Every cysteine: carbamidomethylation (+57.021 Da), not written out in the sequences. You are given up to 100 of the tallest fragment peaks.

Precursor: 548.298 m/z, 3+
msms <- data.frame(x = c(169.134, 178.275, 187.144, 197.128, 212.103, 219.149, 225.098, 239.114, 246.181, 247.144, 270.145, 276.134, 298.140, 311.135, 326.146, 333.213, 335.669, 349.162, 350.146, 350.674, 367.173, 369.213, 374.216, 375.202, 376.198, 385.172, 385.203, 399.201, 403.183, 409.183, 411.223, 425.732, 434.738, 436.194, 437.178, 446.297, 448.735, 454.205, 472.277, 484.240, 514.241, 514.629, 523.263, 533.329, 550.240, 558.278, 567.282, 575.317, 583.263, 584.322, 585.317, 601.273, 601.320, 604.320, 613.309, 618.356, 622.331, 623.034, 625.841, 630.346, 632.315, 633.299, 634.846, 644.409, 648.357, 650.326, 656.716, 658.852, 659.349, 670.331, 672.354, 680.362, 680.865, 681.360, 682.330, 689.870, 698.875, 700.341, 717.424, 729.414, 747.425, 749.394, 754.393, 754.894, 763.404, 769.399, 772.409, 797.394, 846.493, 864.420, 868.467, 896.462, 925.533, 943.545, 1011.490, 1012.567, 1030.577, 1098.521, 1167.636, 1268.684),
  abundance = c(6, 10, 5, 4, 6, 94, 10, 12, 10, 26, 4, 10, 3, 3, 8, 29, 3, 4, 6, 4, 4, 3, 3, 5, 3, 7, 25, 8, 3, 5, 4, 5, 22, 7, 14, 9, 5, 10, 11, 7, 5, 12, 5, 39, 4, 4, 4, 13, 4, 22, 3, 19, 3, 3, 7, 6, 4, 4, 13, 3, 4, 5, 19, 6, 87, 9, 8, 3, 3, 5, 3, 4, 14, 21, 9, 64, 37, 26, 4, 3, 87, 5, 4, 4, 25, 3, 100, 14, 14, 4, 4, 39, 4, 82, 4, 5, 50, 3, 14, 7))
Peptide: no peptide assigned

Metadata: Proteins were cut into peptides with trypsin. Analysis was carried out on Orbitrap Fusion Lumos.